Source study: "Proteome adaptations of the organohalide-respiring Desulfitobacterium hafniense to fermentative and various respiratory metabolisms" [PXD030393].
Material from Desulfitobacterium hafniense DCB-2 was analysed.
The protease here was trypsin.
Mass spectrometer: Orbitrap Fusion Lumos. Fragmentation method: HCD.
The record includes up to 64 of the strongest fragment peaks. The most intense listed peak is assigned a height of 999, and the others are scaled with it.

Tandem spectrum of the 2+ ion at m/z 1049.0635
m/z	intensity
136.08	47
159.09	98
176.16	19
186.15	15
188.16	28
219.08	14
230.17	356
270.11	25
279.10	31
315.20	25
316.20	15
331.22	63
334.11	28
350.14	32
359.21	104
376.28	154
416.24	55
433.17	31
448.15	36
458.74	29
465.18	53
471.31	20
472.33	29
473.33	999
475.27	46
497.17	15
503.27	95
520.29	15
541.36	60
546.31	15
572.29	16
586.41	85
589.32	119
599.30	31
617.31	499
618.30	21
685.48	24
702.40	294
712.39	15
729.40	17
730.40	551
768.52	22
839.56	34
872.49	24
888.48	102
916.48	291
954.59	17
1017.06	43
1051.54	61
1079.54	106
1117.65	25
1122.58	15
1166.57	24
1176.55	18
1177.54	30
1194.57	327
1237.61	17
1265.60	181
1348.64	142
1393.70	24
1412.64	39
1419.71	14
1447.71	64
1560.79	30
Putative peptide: (tmt)-EGSNIWYDAM(ox)VIPK(tmt)
Match probability: 99%
Modified residues: a TMT 6/10/11-plex tag on the N-terminus, oxidation on M10 and a TMT 6/10/11-plex tag on K14
Theoretical neutral mass: 2096.1018 Da
Explained intensity: 92%
Precursor neutral mass: 2096.112 Da
Stretches of unproven order: none
Assignments:
136.08	47	imm. Y
159.09	98	imm. W
176.16	19	?
186.15	15	?
188.16	28	?
219.08	14	internal AM(ox)
230.17	356	cleaved tag
270.11	25	?
279.10	31	internal YD
315.20	25	?
316.20	15	?
331.22	63	a1
334.11	28	internal DAM(ox)
350.14	32	internal YDA
359.21	104	b1
376.28	154	y1
416.24	55	b2
433.17	31	internal DAM(ox)V
448.15	36	?
458.74	29	?
465.18	53	internal WYD
471.31	20	?
472.33	29	?
473.33	999	y2
475.27	46	a3
497.17	15	internal YDAM(ox)
503.27	95	b3
520.29	15	?
541.36	60	?
546.31	15	?
572.29	16	?
586.41	85	y3
589.32	119	a4
599.30	31	b4-H2O
617.31	499	b4
618.30	21	?
685.48	24	y4
702.40	294	a5
712.39	15	b5-H2O
729.40	17	?
730.40	551	b5
768.52	22	y5-CH4SO
839.56	34	y6-CH4SO
872.49	24	?
888.48	102	a6
916.48	291	b6
954.59	17	y7-CH4SO
1017.06	43	parent-CH4SO++
1051.54	61	a7
1079.54	106	b7
1117.65	25	y8-CH4SO
1122.58	15	?
1166.57	24	a8
1176.55	18	b8-H2O
1177.54	30	b8-NH3
1194.57	327	b8
1237.61	17	a9
1265.60	181	b9
1348.64	142	b10-CH4SO
1393.70	24	?
1412.64	39	b10
1419.71	14	?
1447.71	64	b11-CH4SO
1560.79	30	b12-CH4SO